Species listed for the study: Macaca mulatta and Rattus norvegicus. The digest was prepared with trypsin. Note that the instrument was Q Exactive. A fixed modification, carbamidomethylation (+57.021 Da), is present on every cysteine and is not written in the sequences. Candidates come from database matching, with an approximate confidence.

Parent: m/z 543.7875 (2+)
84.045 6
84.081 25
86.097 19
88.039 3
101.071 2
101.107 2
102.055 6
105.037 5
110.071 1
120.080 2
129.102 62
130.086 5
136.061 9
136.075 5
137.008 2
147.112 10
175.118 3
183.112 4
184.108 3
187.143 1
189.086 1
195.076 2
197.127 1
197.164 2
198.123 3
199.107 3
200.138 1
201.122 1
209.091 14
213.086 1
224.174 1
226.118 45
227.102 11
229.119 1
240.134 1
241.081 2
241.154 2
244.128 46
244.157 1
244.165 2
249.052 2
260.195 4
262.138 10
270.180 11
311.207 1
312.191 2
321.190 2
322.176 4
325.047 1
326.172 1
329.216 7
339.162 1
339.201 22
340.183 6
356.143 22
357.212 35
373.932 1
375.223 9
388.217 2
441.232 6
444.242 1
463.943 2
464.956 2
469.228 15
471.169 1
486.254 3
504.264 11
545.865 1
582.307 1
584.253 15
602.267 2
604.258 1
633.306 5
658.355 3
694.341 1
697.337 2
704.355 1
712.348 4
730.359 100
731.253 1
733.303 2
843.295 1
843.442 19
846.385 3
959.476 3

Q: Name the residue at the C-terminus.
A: Lysine, symbol K.

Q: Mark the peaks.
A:
| m/z | ion |
|---|---|
| 147.112 | y1 |
| 262.138 | y2 |
| 375.223 | y3 |
| 504.264 | y4 |
| 633.306 | y5 |
| 730.359 | y6 |
| 843.442 | y7 |
| 244.128 | b2 |
| 357.212 | b3 |
| 712.348 | b6 |
| 129.102 | y1-H2O |
| 130.086 | y1-NH3 |
| 486.254 | y4-H2O |
| 226.118 | b2-H2O |
| 227.102 | b2-NH3 |
| 339.201 | b3-H2O |
| 340.183 | b3-NH3 |
| 694.341 | b6-H2O |
| 88.039 | a1 |
| 329.216 | a3 |
| 201.122 | ID-CO internal |
| 229.119 | ID internal |
| 356.143 | PEE internal |
| 469.228 | IPEE internal |
| 584.253 | PEEID internal |
| 84.045 | immonium E-H2O |
| 84.081 | immonium K-NH3 |
| 86.097 | immonium L/I |
| 101.107 | immonium K |
| 102.055 | immonium E |

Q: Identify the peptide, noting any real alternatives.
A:
1. DKIPEEIDK, 0.99